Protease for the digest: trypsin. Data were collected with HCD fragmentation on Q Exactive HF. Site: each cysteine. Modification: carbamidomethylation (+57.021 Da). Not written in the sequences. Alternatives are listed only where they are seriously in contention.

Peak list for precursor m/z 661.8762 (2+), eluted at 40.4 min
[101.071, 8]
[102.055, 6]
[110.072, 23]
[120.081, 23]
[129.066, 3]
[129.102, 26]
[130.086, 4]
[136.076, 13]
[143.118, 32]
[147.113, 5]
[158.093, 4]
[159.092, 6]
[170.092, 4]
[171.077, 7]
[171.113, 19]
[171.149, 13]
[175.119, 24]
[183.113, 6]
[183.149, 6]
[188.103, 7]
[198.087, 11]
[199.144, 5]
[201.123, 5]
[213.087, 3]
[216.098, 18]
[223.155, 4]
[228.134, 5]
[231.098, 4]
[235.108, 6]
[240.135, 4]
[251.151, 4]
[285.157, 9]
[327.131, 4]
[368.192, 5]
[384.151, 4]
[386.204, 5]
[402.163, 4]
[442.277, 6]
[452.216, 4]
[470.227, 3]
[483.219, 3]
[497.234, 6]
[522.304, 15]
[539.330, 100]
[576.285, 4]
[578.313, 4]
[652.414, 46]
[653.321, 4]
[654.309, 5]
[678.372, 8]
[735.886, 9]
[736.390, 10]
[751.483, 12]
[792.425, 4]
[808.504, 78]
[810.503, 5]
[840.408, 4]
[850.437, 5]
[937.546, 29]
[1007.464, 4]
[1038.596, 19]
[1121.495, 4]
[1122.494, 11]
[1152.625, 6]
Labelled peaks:
- y1 +R, 175.119
- y4 +GPL, 442.277
- y5 +P, 539.330
- y6 +L, 652.414
- y7 +V, 751.483
- y8 +G, 808.504
- y9 +E, 937.546
- y10 +T, 1038.596
- b2 +GL, 171.113
- b3 +N, 285.157
- b4 +T, 386.204
- y1-17, 158.093
- y5-17, 522.304
- b4-18, 368.192
- b5-18, 497.234
- b7-18, 653.321
- b7-17, 654.309
- a2, 143.118
- internal-NT-28, 188.103
- internal-NT-18, 198.087
- internal-TE-18, 213.087
- internal-NT, 216.098
- internal-LN, 228.134
- internal-TE, 231.098
- internal-NTEG, 402.163
- imm E, 102.055
Ranking:
#1 GLNTEGVLPGPLR, probability 99%
Molecular formula: C58H99N17O18
Calculated mass: 1321.7354 Da
Mass error: +1.8 ppm
Matched intensity: 64%
Bonds covered: 9 of 12
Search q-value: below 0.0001
Precursor neutral mass: 1321.738 Da
Residues the ladder does not order: G1-L2, G10-L12